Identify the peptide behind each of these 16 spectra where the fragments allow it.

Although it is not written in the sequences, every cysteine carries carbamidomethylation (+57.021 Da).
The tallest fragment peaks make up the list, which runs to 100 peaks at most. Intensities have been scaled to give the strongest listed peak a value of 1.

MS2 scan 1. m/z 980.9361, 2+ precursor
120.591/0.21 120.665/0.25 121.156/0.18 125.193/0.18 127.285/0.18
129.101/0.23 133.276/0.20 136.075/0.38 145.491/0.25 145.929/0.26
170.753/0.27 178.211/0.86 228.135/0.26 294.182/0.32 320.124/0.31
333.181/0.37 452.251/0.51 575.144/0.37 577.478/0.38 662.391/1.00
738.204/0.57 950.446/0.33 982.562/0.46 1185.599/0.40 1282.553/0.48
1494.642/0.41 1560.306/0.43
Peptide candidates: unidentified

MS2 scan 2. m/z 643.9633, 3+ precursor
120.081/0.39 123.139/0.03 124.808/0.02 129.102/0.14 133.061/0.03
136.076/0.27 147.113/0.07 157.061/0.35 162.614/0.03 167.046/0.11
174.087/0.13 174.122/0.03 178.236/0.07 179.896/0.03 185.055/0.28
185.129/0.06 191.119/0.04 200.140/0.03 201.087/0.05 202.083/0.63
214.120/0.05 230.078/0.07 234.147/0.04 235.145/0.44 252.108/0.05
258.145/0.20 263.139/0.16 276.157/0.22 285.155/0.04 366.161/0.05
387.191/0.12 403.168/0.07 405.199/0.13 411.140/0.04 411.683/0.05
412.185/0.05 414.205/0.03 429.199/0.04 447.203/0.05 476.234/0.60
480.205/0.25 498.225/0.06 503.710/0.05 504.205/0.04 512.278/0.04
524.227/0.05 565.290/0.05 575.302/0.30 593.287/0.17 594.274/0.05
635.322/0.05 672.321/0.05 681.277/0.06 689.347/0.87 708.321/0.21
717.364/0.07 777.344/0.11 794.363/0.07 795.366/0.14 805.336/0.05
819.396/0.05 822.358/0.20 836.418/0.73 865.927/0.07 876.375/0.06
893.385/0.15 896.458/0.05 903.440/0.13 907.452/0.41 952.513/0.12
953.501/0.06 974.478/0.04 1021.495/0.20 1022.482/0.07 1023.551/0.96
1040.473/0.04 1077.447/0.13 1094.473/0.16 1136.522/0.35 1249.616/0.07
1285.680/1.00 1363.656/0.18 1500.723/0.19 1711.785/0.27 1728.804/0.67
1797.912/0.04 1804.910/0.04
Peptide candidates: no peptide assigned

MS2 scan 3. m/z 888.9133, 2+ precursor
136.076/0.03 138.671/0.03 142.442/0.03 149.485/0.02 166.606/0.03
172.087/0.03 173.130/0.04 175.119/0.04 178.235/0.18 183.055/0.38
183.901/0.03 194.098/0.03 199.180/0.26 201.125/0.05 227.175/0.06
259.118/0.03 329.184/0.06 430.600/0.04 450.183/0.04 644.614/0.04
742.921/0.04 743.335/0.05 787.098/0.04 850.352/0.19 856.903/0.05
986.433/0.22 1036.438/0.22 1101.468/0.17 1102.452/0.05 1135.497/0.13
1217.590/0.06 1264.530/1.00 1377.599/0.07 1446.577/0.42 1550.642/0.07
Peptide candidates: unknown

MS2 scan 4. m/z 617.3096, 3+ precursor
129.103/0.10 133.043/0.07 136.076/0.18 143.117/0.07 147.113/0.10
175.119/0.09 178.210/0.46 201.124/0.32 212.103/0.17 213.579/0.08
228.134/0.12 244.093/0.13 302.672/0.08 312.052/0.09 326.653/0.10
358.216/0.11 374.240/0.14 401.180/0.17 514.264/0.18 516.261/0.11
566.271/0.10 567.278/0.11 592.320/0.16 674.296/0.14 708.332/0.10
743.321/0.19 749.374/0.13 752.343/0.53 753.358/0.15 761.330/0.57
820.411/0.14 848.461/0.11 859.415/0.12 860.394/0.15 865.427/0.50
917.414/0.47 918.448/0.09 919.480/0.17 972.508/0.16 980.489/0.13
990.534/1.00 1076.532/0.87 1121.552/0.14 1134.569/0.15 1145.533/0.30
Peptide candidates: not identified

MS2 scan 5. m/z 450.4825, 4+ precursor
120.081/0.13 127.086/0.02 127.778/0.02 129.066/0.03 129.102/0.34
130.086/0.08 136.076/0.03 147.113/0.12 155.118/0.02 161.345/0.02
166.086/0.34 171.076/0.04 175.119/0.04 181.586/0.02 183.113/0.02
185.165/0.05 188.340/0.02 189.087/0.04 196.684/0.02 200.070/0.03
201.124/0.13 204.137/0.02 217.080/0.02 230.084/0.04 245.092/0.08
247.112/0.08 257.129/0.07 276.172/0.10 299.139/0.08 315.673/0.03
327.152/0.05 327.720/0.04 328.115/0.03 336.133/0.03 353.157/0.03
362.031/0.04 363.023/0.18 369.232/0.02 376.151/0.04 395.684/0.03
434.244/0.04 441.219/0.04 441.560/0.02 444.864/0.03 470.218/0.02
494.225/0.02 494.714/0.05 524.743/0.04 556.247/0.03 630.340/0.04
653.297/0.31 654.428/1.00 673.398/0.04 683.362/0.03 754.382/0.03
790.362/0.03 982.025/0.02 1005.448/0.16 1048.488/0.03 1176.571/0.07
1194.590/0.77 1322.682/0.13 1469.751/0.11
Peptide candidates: no peptide assigned

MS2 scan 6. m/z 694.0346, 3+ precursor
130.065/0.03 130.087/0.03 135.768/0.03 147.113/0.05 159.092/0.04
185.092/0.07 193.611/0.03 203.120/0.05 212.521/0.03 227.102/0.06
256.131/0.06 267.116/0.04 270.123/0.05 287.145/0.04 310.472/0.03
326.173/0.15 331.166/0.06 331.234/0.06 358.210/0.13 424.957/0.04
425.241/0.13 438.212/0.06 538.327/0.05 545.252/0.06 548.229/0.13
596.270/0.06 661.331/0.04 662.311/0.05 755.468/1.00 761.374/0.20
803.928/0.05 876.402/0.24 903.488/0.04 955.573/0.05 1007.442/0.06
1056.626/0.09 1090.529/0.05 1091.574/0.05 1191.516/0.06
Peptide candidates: not identified

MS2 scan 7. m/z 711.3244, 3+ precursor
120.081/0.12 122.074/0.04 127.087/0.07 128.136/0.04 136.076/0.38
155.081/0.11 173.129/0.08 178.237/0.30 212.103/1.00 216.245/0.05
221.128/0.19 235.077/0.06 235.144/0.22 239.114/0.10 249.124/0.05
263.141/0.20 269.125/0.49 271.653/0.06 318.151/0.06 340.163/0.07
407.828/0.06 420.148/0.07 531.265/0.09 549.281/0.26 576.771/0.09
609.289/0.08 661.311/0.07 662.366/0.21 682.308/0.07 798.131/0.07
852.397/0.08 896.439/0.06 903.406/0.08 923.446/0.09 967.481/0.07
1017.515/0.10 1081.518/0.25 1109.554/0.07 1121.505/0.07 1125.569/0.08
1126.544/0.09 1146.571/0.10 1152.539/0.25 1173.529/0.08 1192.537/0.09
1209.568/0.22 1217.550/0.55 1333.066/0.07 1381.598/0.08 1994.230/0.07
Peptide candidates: unassigned

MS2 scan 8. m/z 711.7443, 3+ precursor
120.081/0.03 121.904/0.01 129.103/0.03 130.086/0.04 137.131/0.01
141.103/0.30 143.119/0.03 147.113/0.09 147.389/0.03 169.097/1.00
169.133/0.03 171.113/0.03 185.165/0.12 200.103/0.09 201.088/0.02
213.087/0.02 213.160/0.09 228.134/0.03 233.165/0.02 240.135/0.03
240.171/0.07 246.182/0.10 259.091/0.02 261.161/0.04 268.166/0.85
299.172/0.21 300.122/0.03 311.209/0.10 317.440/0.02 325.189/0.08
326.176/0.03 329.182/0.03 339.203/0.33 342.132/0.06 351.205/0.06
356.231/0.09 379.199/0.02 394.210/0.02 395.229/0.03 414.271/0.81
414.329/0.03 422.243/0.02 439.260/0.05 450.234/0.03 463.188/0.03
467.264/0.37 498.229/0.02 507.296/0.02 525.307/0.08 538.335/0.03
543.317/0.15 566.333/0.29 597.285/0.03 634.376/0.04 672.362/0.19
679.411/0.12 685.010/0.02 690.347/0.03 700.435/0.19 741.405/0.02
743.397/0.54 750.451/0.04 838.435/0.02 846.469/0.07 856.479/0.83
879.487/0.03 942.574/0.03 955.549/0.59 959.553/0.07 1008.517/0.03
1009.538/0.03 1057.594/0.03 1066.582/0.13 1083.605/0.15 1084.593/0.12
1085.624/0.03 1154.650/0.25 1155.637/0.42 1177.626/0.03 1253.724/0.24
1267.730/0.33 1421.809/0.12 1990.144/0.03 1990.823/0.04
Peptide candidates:
1) IVEPVQSIPLDLEPTLNKK 0.85
Error: +0.8 ppm
Fragment matches: 129.103 is y1-18, 130.086 is y1-17, 147.113 is y1, 185.165 is a2, 213.160 is b2, 439.260 is b4, 634.376 is y11^2, 700.435 is y6, 942.574 is y8, 1057.594 is y9, 1267.730 is y11

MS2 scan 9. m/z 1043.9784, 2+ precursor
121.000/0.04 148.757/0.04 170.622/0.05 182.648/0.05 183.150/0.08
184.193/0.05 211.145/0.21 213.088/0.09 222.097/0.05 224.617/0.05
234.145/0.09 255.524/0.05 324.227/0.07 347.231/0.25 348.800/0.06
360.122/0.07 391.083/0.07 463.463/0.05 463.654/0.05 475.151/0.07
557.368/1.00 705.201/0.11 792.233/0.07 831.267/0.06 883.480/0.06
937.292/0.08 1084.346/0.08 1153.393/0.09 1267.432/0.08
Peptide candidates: unknown

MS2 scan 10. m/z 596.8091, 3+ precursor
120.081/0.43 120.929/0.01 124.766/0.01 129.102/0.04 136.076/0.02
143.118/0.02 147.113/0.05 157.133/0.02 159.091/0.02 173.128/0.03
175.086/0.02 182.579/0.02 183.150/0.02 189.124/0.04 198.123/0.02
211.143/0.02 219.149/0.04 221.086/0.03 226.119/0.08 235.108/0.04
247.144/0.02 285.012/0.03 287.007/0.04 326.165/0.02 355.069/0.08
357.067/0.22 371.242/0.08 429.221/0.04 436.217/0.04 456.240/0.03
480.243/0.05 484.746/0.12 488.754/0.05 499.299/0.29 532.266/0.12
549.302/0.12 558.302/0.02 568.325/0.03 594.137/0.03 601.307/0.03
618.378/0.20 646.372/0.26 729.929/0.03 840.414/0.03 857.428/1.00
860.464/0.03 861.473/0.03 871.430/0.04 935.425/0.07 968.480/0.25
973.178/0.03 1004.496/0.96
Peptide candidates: no peptide assigned

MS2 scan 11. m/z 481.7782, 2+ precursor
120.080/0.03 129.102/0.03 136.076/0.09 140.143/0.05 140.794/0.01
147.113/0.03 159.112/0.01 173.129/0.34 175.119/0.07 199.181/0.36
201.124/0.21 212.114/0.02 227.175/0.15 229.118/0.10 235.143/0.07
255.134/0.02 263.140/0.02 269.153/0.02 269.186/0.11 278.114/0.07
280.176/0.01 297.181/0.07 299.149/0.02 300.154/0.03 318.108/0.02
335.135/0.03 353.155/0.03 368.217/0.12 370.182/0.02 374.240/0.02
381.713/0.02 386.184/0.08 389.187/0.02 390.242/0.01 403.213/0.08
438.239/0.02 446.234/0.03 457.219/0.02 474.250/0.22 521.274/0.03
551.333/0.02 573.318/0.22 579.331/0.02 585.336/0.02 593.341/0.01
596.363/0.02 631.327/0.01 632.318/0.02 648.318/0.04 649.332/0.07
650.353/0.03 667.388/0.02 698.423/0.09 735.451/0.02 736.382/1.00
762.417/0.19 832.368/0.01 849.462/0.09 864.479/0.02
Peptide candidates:
1) IIYVAPMR 0.95
Error: -0.1 ppm
Fragment matches: 136.076 is Imm-Y, 175.119 is y1, 199.181 is a2, 227.175 is b2, 229.118 is y4-17^2, 235.143 is internal YV-28, 263.140 is internal YV, 386.184 is y3-17, 390.242 is b3, 403.213 is y3, 457.219 is y4-17, 474.250 is y4, 573.318 is y5, 736.382 is y6, 849.462 is y7

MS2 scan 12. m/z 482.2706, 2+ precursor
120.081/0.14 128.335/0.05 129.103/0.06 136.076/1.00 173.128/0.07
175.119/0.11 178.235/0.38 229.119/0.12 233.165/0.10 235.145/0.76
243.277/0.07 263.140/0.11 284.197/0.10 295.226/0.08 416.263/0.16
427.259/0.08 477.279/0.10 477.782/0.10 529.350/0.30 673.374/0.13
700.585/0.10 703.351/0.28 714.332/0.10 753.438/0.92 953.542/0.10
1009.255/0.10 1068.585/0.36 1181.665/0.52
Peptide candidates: none found

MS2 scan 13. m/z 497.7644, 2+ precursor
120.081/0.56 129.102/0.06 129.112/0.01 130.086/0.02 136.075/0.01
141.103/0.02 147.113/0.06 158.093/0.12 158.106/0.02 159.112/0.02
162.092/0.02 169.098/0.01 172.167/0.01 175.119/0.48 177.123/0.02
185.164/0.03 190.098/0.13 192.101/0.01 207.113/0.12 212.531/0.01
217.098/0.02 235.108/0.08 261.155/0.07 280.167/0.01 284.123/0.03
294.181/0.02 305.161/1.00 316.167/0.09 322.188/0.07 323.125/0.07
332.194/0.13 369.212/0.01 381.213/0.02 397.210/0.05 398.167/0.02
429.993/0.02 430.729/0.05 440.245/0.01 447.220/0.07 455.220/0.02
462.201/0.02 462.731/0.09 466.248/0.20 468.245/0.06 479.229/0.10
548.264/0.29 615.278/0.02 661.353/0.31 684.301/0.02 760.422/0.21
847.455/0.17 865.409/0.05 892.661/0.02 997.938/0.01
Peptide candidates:
1) FSVITDAGGK 0.99
Error: +1.1 ppm
Fragment matches: 120.081 is Imm-F, 129.102 is y1-18, 130.086 is y1-17, 147.113 is y1, 207.113 is a2, 217.098 is b2-18, 235.108 is b2, 261.155 is y3, 316.167 is b3-18, 332.194 is y4, 447.220 is y5, 548.264 is y6, 661.353 is y7, 760.422 is y8, 847.455 is y9

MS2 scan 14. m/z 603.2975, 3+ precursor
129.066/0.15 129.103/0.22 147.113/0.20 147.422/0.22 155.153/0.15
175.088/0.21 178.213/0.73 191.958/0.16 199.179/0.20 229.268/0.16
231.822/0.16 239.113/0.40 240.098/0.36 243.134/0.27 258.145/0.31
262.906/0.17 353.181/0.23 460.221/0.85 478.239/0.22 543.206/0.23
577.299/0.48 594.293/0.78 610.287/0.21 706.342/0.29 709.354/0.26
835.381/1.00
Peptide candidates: no peptide assigned

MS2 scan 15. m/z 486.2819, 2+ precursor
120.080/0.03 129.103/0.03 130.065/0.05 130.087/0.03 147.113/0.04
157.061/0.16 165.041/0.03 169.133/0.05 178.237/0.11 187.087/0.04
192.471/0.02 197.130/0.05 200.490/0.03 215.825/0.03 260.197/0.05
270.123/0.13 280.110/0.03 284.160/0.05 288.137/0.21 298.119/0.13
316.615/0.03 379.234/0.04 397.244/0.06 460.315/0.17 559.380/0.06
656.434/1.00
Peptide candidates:
1) EWPVSILK 0.95
Error: +0.5 ppm
Fragment matches: 129.103 is y1-18, 130.087 is y1-17, 147.113 is y1, 169.133 is internal PV-28, 197.130 is internal PV, 260.197 is y2, 284.160 is internal PVS, 288.137 is a2, 298.119 is b2-18, 397.244 is internal PVSI, 460.315 is y4, 559.380 is y5, 656.434 is y6

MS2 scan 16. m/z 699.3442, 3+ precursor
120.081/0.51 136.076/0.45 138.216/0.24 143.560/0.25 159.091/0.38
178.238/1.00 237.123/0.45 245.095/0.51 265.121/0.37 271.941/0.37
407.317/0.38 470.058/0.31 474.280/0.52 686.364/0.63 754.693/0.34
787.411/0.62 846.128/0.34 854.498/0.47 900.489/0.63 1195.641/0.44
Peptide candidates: unidentified

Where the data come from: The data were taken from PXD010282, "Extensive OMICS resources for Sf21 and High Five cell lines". Species listed for the study: Spodoptera frugiperda and Trichoplusia ni. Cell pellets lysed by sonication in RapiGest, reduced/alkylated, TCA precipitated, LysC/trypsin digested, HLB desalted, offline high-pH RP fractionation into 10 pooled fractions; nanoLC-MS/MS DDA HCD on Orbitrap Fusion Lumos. The digest was prepared with trypsin. Multiply charged fragments may be listed at their singly charged m/z, since the data were charge-deconvoluted.